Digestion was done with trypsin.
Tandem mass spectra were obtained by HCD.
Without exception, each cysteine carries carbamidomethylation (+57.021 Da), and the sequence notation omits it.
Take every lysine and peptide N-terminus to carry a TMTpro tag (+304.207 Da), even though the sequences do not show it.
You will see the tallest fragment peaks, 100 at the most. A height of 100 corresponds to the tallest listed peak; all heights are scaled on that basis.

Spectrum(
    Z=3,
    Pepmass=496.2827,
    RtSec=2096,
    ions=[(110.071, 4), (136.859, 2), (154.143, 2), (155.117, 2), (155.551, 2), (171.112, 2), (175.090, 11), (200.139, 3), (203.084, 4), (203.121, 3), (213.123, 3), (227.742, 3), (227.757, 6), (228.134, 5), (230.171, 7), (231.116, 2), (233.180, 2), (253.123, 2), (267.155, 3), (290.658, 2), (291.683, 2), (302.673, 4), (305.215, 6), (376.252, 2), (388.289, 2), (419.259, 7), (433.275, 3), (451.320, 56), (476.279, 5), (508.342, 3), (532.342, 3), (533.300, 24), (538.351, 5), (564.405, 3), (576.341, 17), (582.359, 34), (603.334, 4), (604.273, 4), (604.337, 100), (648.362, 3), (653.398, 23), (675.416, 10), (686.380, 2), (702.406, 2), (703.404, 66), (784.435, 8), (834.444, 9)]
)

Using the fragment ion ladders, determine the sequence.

Precursor neutral mass is 1485.826 Da (m/z 496.2827, charge state 3+).

y series, read from the C-terminus, starting from water plus a proton (19.018):
y1 451.320: +432.302 = K(+304.21)
y2 582.359: +131.039 = M
y3 653.398: +71.039 = A
y4 784.435: +131.037 = M
Last y ion to MH+: 702.40 = a gap, left open

b ladder, starting at 1.007 for a proton, read from the N-terminus:
b1 419.259: +418.252 = N with the terminal +304.21
b2 476.279: +57.020 = G
b3 533.300: +57.021 = G
b4 604.337: +71.037 = A
b5 703.404: +99.067 = V
b6 834.444: +131.040 = M
Last b ion to MH+ minus water: 634.38 = a gap, left open

Calculated mass 1485.829 Da; matched peptide NGGAVMAMK.

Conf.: firm
Interpreted peaks: internal-AV (171.11), internal-MA-CO (175.09), internal-MA (203.08), internal-VM-CO (203.12), internal-GAV (228.13), internal-VM (231.12), y2^2+ (291.68), intact tag (305.22), b1 (419.26), y1 (451.32), b2 (476.28), b3 (533.30), a4 (576.34), y2 (582.36), b4 (604.34), y3 (653.40), b5-NH3 (686.38), b5 (703.40), y4 (784.44), b6 (834.44)